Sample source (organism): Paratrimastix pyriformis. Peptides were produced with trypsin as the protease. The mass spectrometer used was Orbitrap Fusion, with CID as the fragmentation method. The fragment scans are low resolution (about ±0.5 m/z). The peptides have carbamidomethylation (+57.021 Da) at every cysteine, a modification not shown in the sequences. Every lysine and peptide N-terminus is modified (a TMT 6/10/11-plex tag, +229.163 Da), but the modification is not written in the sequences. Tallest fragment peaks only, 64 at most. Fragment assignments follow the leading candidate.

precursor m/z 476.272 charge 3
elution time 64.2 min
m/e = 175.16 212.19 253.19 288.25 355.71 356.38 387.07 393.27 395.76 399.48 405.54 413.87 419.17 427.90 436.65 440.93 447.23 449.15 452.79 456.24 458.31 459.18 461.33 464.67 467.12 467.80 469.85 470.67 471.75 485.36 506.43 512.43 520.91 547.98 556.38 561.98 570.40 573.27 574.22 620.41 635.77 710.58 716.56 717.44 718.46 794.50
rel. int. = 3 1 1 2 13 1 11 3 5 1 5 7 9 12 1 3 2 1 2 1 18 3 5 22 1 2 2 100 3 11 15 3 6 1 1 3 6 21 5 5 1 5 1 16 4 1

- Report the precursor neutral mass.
  The neutral mass is 1425.794 Da, from (m/z − 1.00728) × 3.

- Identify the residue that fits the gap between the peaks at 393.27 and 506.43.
  Peak-to-peak difference 113.16; matches leucine or isoleucine (L/I), residue mass 113.08.

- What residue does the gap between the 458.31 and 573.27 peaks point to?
  The match is aspartate (D): gap 114.96, residue mass 115.03.

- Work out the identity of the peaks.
  y1: 175.16
y3: 387.07
y4: 458.31
y5: 573.27
y6: 710.58
y6++: 355.71
y8++: 461.33
b1: 393.27
b2: 506.43
b4: 717.44
b5++: 427.90
b6++: 485.36
b7++: 520.91
b8++: 570.40
b5-H2O++ or b5-NH3++: 419.17
precursor-H2O+++: 470.67
y4 M+1: 459.18
y5 M+1: 574.22
b4 M+1: 718.46

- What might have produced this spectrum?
  YIPNHDAVIR
Conf.: 99%